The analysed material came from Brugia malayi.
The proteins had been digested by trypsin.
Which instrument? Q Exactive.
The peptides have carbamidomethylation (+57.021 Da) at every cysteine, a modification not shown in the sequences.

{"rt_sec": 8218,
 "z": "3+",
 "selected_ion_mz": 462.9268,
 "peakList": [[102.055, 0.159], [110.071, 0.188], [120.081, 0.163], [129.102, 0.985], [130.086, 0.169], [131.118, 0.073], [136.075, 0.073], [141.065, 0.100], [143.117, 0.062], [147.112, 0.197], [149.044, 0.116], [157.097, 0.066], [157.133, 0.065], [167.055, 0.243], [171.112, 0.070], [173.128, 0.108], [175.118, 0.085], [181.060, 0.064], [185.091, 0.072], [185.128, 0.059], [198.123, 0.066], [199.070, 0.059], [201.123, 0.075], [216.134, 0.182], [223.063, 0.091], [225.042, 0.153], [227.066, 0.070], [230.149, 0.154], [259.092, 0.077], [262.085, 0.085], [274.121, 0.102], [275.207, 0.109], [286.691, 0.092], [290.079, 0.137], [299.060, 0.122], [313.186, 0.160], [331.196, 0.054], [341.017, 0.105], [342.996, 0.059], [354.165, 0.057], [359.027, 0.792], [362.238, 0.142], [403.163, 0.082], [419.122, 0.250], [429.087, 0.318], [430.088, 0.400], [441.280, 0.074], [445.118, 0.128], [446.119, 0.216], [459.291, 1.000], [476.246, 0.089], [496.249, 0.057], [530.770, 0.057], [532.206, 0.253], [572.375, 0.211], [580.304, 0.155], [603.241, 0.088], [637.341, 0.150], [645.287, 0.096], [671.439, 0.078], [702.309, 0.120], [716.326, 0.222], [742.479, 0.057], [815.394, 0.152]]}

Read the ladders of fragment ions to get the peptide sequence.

The precursor ion at m/z 462.9268 carries charge 3+, so its neutral mass is 1385.759 Da.

y ladder as read from the C-terminus, with water plus a proton (19.018) as the base:
y1 147.112: +128.094 = K
y2 275.207: +128.095 = K
y3 362.238: +87.031 = S
y4 459.291: +97.053 = P
y5 572.375: +113.084 = L/I
y6 671.439: +99.064 = V
y7 742.479: +71.040 = A
Spacing between the final y ion and MH+: 644.29 = an unresolved gap

From a start of one proton (1.007), the b ions read from the N-terminal end:
b2 274.121: +273.114 = a gap, perhaps C(+57.02) + L/I, or S + W
b3 403.163: +129.042 = E
b4 532.206: +129.043 = E
b5 645.287: +113.081 = L/I
b6 716.326: +71.039 = A
b7 815.394: +99.068 = V

Together the steps give [273.114 Da]EELAVLPSKK, with each open stretch written as its mass. Read L as L or I.

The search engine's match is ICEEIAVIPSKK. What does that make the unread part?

Gap 273.114 -> IC[+57.0215] (273.115)
Peptide mass: 1385.759 Da (calculated).

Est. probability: 99%
Annotated peaks: y1 (147.112) | y2 (275.207) | y3 (362.238) | y4 (459.291) | y4^2 (230.149) | y5 (572.375) | y5^2 (286.691) | y6 (671.439) | y7 (742.479) | y11^2 (637.341) | b2 (274.121) | b3 (403.163) | b4 (532.206) | b5 (645.287) | b6 (716.326) | b7 (815.394) | y1-H2O (129.102) | y1-NH3 (130.086) | y4-H2O (441.280) | int PSK (313.186) | int CEE (419.122) | immonium E (102.055)